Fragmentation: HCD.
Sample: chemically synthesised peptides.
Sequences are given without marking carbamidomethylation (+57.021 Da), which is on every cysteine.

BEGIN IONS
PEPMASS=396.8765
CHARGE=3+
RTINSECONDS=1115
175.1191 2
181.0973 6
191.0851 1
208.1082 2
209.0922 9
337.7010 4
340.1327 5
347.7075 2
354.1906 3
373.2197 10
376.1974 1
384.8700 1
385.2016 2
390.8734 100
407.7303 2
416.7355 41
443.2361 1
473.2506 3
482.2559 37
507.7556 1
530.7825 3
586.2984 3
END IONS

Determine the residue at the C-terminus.
It is arginine (R).

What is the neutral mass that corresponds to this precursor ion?
Subtract 1.00728 from the m/z and multiply the result by 3: 1187.608 Da.

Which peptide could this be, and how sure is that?
QPMSATLRER (0.99)

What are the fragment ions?
175.1191 y1+, 208.1082 b2-H2O+, 209.0922 b2-NH3+, 337.7010 y5++, 340.1327 b3-NH3+, 354.1906 y9+++, 373.2197 y6++, 390.8734 parent-H2O+++, 407.7303 y7-H2O++, 416.7355 y7++, 443.2361 b8++, 473.2506 y8-H2O++, 482.2559 y8++, 507.7556 b9++, 530.7825 y9++